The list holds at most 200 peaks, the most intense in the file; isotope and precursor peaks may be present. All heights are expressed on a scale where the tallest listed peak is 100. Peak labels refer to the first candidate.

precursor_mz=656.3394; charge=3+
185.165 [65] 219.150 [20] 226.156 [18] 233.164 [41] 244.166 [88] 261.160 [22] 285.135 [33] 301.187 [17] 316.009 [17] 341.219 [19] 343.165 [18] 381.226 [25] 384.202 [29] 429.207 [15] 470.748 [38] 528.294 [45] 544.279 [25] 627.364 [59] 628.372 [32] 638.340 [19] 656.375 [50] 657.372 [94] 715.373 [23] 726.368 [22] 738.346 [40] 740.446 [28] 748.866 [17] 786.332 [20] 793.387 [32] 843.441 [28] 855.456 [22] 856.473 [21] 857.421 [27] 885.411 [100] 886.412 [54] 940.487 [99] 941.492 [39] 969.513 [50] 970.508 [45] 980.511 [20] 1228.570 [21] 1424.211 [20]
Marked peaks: y2 (244.17) | y3 (381.23) | y4 (528.29) | y5 (627.36) | y6 (740.45) | y8 (969.51) | b7 (738.35) | b8 (885.41) | y2-H2O (226.16) | a2 (185.17) | a8 (857.42) | internal FI-CO (233.16) | internal FI (261.16) | internal FH (285.14) | internal IND (343.17) | internal VFH (384.20) | y5 isotope (628.37) | b8 isotope (886.41) | y8 isotope (970.51)
Putative IDs:
- VLEGHSDFINDLVFHPK (near certain)
Mods: none
Molecular formula: C91H135N23O26
Error: +0.8 ppm
Bonds covered: 8 of 16
Protein match: Nucleoporin Nup37 (Nup37, Q9CWU9)
Position in protein: 119-135
Species: Mus musculus
Observed mass: 1965.996 Da
Stretches of unproven order: V1-D7, N10-D11, P16-K17

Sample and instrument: The sample analysed here came from Mus musculus. The digestion used trypsin. Acquisition: HCD on Orbitrap Exploris 480.